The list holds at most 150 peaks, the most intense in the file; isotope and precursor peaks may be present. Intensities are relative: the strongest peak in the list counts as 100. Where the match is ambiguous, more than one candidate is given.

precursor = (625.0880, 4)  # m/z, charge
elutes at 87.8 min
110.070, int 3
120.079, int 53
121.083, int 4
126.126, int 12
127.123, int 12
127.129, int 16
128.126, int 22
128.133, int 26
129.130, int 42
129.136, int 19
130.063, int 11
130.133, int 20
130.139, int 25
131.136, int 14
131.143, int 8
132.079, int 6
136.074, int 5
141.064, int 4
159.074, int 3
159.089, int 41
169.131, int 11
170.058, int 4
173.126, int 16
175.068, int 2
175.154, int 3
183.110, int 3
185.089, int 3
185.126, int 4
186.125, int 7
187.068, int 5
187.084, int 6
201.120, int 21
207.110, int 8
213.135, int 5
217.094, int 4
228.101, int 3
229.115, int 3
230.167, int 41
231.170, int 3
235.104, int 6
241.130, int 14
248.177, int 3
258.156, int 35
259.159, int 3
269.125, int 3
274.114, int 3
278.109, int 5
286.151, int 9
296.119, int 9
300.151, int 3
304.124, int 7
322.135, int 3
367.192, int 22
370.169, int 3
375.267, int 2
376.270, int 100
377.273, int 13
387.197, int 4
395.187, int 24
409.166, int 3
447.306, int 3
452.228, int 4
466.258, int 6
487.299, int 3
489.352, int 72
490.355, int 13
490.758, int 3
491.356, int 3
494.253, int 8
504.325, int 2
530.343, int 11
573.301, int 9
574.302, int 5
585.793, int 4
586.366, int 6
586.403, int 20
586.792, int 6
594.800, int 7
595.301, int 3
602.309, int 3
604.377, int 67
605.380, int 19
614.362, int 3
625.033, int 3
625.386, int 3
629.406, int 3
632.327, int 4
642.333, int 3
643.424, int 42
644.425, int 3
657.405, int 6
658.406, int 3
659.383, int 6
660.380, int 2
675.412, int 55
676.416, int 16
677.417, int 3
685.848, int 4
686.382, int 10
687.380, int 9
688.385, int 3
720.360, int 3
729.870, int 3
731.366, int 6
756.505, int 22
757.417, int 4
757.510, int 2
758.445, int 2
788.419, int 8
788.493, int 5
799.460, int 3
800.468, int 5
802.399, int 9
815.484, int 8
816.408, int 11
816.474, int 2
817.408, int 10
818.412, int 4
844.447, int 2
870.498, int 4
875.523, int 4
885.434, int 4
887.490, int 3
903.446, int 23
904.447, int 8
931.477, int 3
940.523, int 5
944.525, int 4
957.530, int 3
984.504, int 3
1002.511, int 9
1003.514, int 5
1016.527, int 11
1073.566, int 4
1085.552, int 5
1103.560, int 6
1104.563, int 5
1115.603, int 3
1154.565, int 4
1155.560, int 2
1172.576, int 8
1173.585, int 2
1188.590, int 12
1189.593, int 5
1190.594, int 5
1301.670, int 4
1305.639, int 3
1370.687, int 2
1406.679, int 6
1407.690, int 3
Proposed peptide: WVTAK[TMT6plex]EEDLSSFSIADLK[TMT6plex]
Estimated confidence: confident, 99%
Modifications: a TMT 6/10/11-plex tag on K5 and a TMT 6/10/11-plex tag on K18 | Monoisotopic mass: 2496.3518 Da | Share of listed intensity explained: 67% | Cleavages seen: 13 of 17 | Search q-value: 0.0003 | Measured neutral mass: 2496.323 Da | Residues whose order the peaks leave open: W1-V2, A4-K5, S10-F12
Annotated peaks: 120.079 F immonium, 121.083 F immonium isotope, 126.126 reporter, 127.123 reporter, 127.129 reporter, 128.126 reporter, 128.133 reporter, 129.130 reporter, 129.136 reporter, 130.133 reporter, 130.139 reporter, 131.136 reporter, 131.143 reporter, 159.074 int. AD-28, 159.089 W immonium, 173.126 int. VT-28, 175.068 int. SS, 183.110 int. VT-18, 185.126 int. IA, 187.068 int. AD, 201.120 int. VT, 207.110 int. SF-28, 217.094 int. SF-18, 229.115 int. DL, 230.167 intact tag, 231.170 intact tag isotope, 235.104 int. SF, 258.156 a2, 259.159 a2 isotope, 286.151 b2, 300.151 int. IAD, 304.124 int. SSF-18, 322.135 int. SSF, 376.270 y1, 377.273 y1 isotope, 387.197 b3, 409.166 int. SSFS, 487.299 int. K[TMT6plex]E, 489.352 y2, 490.355 y2 isotope, 491.356 y2 2nd isotope, 530.343 int. TAK[TMT6plex], 585.793 b8-18(2+), 586.366 y3-18, 594.800 b8(2+), 595.301 b8(2+) isotope, 604.377 y3, 605.380 y3 isotope, 629.406 int. VTAK[TMT6plex], 642.333 b9-18(2+), 657.405 y4-18, 658.406 y4-18 isotope, 659.383 int. TAK[TMT6plex]E, 675.412 y4, 676.416 y4 isotope, 677.417 y4 2nd isotope, 685.848 b10-18(2+), 687.380 int. AK[TMT6plex]EE, 688.385 int. AK[TMT6plex]EE isotope, 731.366 int. K[TMT6plex]EED, 788.493 y5, 815.484 b5, 875.523 y6, 903.446 b14-17(2+), 944.525 b6, 1073.566 b7, 1188.590 b8, 1189.593 b8 isotope, 1190.594 b8 2nd isotope, 1301.670 b9, 1370.687 b10-18

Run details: Sample origin: Mus musculus. Conditions of this sample: run type: fraction series; material: striatum; mixed conditions: vehicle + L-dopa and sitagliptin + L-dopa; fraction: fraction 01. The protease used was trypsin. These are HCD spectra acquired on Orbitrap Exploris 240.